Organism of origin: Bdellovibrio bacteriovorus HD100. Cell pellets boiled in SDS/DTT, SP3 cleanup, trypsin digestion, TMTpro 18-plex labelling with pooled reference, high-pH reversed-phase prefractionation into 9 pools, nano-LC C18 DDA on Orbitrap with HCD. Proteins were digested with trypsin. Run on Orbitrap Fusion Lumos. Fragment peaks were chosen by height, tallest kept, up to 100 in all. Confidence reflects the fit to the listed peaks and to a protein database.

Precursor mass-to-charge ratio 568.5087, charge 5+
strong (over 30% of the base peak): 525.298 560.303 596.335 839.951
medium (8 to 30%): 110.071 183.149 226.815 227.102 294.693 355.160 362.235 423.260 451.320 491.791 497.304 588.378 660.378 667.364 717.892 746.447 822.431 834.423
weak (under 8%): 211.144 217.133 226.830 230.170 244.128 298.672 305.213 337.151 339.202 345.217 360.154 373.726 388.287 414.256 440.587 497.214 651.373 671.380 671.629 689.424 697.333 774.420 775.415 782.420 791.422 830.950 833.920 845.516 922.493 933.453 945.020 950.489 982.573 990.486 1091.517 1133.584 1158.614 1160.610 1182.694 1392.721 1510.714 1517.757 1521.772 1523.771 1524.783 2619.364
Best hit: [TMTpro]-GYAPEQPIPFDHSLHVGTHK[TMTpro], near certain, 99%
Modified residues: a TMTpro tag on the N-terminus and a TMTpro tag on K20 | Molecular formula: C118[13C]14H198N30[15N]4O35 | Monoisotopic mass: 2837.5110 Da | Share of listed intensity explained: 83% | Bond coverage: 16 of 19 | Protein match: Cytochrome c3 (Bd1607, Q6MMM0) | Observed mass: 2837.507 Da
Peak labels: 110.071 (immonium H); 183.149 (int(PI-28)); 211.144 (int(PI)); 227.102 (int(PE)); 294.693 (y2^2+); 305.213 (whole tag); 337.151 (int(PEQ-18)); 339.202 (int(QPI)); 345.217 (y3^2+); 355.160 (int(PEQ)); 360.154 (int(PFD)); 362.235 (b1); 373.726 (y4^2+); 414.256 (y5-18^2+); 423.260 (y5^2+); 440.587 (y9^3+); 451.320 (y1); 491.791 (y6^2+); 497.214 (int(PFDH)); 497.304 (a2); 525.298 (b2); 560.303 (y12^3+); 588.378 (y2); 596.335 (b3); 651.373 (y9-18^2+); 660.378 (y9^2+); 689.424 (y3); 697.333 (int(PFDHSL)); 717.892 (y10^2+); 746.447 (y4); 782.420 (y11-18^2+); 791.422 (y11^2+); 822.431 (b5); 830.950 (y12-18^2+); 839.951 (y12^2+); 845.516 (y5); 922.493 (a6); 945.020 (y14^2+); 950.489 (b6); 982.573 (y6); 1182.694 (y8)